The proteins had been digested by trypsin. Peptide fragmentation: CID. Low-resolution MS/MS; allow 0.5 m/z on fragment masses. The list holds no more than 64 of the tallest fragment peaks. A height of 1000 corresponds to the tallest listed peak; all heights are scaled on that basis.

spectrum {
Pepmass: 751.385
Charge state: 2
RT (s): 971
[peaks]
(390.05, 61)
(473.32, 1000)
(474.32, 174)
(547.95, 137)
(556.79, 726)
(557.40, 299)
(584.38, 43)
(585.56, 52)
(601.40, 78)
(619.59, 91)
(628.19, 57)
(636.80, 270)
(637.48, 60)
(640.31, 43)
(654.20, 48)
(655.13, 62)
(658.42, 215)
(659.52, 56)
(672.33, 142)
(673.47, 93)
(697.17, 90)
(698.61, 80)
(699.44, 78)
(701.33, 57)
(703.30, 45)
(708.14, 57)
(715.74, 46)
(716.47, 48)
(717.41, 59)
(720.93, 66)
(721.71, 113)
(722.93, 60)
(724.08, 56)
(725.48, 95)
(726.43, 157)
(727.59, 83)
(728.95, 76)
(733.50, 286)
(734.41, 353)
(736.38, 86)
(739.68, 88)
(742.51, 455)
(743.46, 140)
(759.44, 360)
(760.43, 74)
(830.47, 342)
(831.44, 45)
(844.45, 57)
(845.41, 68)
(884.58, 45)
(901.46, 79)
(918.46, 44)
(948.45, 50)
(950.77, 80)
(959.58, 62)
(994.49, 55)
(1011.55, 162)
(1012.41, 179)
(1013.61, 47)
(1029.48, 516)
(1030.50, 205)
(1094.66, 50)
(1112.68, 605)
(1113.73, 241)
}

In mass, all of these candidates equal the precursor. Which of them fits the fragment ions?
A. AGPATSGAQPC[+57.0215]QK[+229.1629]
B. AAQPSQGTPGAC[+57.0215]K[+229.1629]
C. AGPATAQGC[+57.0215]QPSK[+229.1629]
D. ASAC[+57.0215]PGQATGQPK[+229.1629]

D; ASAC[+57.0215]PGQATGQPK[+229.1629]. Per candidate, the matched b and y ions number 1 for A, 2 for B, 2 for C and 15 for D.

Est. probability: 0.99
Annotated peaks: 390.05 is b4+, 473.32 is y2+, 474.32 is y2+ iso1, 547.95 is y9-H2O++, 556.79 is y9++, 584.38 is y3-NH3+, 601.40 is y3+, 636.80 is y10++, 654.20 is b7-H2O+, 658.42 is y4+, 659.52 is y4+ iso1, 672.33 is b7+, 742.51 is precursor-H2O++, 759.44 is y5+, 760.43 is y5+ iso1, 830.47 is y6+, 831.44 is y6+ iso1, 844.45 is b9+, 901.46 is b10+, 1011.55 is b11-H2O+, 1012.41 is b11-NH3+, 1013.61 is b11-NH3+ iso1, 1029.48 is b11+, 1030.50 is b11+ iso1, 1094.66 is y9-H2O+, 1112.68 is y9+, 1113.73 is y9+ iso1